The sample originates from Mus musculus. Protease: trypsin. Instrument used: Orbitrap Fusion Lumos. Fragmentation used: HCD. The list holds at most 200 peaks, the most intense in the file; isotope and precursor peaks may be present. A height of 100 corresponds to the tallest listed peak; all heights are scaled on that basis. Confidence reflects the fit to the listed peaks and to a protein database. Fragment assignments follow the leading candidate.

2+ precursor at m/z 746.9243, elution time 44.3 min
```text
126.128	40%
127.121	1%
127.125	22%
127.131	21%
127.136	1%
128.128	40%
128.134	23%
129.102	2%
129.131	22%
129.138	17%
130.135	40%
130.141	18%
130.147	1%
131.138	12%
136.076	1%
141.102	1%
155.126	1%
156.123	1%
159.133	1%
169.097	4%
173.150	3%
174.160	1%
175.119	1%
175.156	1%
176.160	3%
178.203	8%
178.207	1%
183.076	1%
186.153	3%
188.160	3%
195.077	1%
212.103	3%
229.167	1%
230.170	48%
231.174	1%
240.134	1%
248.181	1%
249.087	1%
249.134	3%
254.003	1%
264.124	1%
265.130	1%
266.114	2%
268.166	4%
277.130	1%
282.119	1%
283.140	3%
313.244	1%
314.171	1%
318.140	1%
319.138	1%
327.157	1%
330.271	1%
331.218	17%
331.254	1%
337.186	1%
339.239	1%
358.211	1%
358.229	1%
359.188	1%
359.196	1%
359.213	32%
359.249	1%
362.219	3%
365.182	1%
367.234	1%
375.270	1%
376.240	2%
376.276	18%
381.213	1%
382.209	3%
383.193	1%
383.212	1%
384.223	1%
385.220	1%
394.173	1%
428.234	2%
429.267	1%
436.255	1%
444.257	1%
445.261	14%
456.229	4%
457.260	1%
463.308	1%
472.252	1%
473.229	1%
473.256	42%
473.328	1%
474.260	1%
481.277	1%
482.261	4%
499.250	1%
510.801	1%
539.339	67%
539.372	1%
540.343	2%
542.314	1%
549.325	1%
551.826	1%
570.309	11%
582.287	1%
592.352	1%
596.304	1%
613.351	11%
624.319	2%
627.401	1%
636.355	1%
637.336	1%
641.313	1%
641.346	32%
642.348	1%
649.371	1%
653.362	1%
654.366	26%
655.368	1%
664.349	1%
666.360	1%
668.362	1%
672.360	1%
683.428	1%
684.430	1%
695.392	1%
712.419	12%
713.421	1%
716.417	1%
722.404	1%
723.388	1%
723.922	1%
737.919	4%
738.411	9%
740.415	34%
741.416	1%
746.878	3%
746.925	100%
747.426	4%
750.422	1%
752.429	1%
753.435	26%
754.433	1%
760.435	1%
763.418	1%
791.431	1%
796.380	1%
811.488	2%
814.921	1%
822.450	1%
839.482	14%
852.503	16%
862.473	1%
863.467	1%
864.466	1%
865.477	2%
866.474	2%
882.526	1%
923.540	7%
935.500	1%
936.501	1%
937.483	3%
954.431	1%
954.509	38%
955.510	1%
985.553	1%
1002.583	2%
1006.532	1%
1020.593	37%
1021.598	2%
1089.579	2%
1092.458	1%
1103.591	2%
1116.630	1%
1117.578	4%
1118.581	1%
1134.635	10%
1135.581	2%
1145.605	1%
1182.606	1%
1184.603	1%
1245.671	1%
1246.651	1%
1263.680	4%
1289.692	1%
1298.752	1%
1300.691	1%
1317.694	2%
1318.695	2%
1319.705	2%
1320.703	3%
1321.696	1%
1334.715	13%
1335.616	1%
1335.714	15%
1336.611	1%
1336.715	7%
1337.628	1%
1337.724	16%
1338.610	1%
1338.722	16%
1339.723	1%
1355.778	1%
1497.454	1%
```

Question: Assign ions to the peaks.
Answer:
mz,ion
376.276,y1
539.339,y2
654.366,y3
753.435,y4
852.503,y5
923.540,y6
1020.593,y7
510.801,y7^2+
1134.635,y8
359.213,b1
473.256,b2
570.309,b3
641.346,b4
740.415,b5
839.482,b6
954.509,b7
1117.578,b8
359.249,y1-17
636.355,y3-18
637.336,y3-17
1002.583,y7-18
1116.630,y8-18
456.229,b2-17
624.319,b4-17
722.404,b5-18
723.388,b5-17
822.450,b6-17
936.501,b7-18
937.483,b7-17
331.218,a1
445.261,a2
542.314,a3
613.351,a4
712.419,a5
811.488,a6
1089.579,a8
737.919,p-18^2+
738.411,p-17^2+
746.925,p^2+
141.102,internal PA-28
169.097,internal PA
212.103,internal NP
268.166,internal PAV
283.140,internal NPA
314.171,internal VVD
367.234,internal PAVV
382.209,internal NPAV
482.261,internal PAVVD
136.076,Imm-Y
230.170,whole tag
126.128,reporter ion
127.121,reporter ion
127.125,reporter ion
127.131,reporter ion
127.136,reporter ion
128.128,reporter ion
128.134,reporter ion
129.131,reporter ion
129.138,reporter ion
130.135,reporter ion
130.141,reporter ion
130.147,reporter ion
131.138,reporter ion
231.174,whole tag iso1
383.212,internal NPAV iso1
474.260,b2 iso1
540.343,y2 iso1
642.348,b4 iso1
655.368,y3 iso1
713.421,a5 iso1
741.416,b5 iso1
747.426,p^2+ iso1
754.433,y4 iso1
955.510,b7 iso1
1021.598,y7 iso1
1118.581,b8 iso1

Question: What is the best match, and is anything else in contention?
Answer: (+229.16)-ENPAVVDYK(+229.16)
Probability correct: 99%

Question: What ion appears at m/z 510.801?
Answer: The ion y7^2+ gives the peak at m/z 510.801; it corresponds to the last 7 residues (PAVVDYK), charge 2+.

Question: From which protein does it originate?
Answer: Complement component C6 (C6, E9Q6D8), residues 478 to 486.